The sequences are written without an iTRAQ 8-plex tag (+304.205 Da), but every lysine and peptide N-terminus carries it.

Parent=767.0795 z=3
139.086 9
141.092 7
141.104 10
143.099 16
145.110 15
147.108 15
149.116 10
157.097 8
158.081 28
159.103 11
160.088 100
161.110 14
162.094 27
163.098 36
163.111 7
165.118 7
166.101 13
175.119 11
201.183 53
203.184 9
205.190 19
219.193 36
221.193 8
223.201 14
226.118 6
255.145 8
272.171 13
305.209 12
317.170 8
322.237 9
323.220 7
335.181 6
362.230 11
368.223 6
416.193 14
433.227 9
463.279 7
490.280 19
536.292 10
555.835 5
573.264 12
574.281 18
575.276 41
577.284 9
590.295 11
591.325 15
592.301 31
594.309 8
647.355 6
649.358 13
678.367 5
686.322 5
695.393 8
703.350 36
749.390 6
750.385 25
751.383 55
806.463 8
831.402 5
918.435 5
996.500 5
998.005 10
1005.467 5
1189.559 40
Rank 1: GTQSKPSSSQPGNYPR
Est. probability: 99%
Other candidates: none close
Modifications: only the fixed ones
Calculated mass: 2298.2178 Da
Bond coverage: 10 of 15
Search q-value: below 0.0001
From protein: Prion protein b (A0A3Q1I2H7)
Species: Acanthochromis polyacanthus
Annotated peaks:
y1+: 175.12
y2-NH3+: 255.15
y2+: 272.17
tag ion: 305.21
b1+: 362.23
b2+: 463.28
b5++: 555.84
b4+: 678.37
y6-NH3+: 686.32
y6+: 703.35
y7+: 831.40
y8+: 918.44
y9+: 1005.47
y11+: 1189.56

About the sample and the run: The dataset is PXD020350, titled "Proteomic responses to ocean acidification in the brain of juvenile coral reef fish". Sample species: Acanthochromis polyacanthus. Whole brain proteins from AllPrep flow-through, acetone precipitated, urea lysis, trypsin digestion, Sep-Pak desalting, iTRAQ 8-plex labelling of pooled samples, SCX fractionation into 15 fractions, nanoLC-MS/MS on Q Exactive HF, positive mode, top-10 HCD, three technical replicates. Experimental condition: material: whole brain; time: juvenile, 5 weeks old; extract: protein, tryptic peptides, SCX fractionated; mixed channels: control and elevated CO2 (short-term, long-term, inter-generational) for sensitive and tolerant parental phenotypes. The digesting enzyme was trypsin. Spectrometer: Q Exactive HF.